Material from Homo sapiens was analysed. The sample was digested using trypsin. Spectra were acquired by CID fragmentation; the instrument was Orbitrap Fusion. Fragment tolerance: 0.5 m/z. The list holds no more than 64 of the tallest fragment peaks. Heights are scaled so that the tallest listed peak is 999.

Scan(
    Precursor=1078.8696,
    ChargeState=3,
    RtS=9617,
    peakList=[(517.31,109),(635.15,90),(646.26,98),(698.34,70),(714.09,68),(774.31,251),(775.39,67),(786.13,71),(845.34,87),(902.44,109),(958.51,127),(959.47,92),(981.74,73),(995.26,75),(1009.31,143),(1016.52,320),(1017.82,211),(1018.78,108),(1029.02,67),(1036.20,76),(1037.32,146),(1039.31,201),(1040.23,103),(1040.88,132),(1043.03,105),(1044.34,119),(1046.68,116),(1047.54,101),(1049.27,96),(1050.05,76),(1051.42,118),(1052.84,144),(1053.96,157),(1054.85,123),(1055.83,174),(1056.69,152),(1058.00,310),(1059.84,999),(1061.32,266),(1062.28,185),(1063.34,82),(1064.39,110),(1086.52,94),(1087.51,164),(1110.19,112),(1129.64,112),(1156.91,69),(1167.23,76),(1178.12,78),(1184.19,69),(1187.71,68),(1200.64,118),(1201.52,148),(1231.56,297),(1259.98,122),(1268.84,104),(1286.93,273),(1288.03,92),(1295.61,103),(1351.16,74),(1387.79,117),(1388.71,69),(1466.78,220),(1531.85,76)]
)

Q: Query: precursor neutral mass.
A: 3233.587 Da, which is the difference m/z − 1.00728 multiplied by 3.

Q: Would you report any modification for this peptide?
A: Yes. Mods: a TMT 6/10/11-plex tag on the N-terminus.

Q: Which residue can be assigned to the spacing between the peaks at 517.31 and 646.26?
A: The separation is 128.95, consistent with glutamate (E) at residue mass 129.04.

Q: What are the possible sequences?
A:
1. [+229.1629]-SYFAFLQTVTGSGMSEVIANQGAENVER | secure

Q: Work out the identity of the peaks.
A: y4 (517.31), y5 (646.26), y7 (774.31), y8 (902.44), y9 (1016.52), y10 (1087.51), y11 (1200.64), b4 (698.34), b5 (845.34), b6 (958.51), b7 (1086.52), b8 (1187.71), b10 (1387.79), b12 (1531.85), b19^2 (1110.19), b20^2 (1167.23), b22^2 or y24-H2O^2 (1259.98), b23^2 or y25-H2O^2 (1295.61), y7 M+1 (775.39), b6 M+1 (959.47), b10 M+1 (1388.71)

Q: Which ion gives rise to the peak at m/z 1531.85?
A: The identity of the m/z 1531.85 peak is b12: the first 12 residues (SYFAFLQTVTGS), charge 1+.

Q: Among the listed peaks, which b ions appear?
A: b4, b5, b6, b7, b8, b10, b12, b19 and b20.